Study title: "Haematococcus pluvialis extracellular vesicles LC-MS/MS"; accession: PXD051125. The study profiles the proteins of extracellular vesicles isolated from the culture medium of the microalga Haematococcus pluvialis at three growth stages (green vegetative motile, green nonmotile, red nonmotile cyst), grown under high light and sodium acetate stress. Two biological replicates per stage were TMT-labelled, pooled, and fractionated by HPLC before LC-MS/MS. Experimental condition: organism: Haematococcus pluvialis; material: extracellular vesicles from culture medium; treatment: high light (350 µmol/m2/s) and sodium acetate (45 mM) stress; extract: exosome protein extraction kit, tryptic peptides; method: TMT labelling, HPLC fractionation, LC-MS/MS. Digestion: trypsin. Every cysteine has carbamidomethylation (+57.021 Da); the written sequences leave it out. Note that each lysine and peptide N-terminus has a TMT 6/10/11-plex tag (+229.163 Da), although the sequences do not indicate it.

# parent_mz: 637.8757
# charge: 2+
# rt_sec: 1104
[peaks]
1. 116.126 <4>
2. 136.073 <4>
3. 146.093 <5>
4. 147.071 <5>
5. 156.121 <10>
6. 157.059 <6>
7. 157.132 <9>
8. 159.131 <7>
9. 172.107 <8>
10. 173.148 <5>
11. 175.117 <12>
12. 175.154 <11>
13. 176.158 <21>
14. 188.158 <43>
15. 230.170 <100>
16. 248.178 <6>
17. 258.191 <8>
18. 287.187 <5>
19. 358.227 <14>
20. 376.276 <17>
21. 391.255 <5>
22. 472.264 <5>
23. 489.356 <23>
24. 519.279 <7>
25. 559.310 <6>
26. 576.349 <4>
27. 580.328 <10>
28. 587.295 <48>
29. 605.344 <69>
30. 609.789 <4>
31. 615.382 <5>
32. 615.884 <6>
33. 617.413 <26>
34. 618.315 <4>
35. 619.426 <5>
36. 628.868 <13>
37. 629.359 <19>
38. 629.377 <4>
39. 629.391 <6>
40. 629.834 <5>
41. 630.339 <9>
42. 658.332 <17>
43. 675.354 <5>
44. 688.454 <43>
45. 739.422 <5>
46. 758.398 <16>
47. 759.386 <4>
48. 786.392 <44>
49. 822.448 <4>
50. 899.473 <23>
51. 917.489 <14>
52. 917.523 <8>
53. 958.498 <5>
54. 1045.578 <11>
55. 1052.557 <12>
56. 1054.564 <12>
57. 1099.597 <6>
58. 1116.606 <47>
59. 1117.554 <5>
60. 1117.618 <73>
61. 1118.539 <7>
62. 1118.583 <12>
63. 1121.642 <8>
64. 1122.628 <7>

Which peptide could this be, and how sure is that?
GANDAQIK (0.99)

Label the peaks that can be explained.
376.276 y1, 489.356 y2, 617.413 y3, 688.454 y4, 917.523 y6, 287.187 b1, 358.227 b2, 472.264 b3, 587.295 b4, 658.332 b5, 786.392 b6, 899.473 b7, 630.339 a5, 758.398 a6, 628.868 parent-H2O²⁺, 629.359 parent-NH3²⁺, 230.170 intact tag

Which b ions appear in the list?
b1, b2, b3, b4, b5, b6 and b7.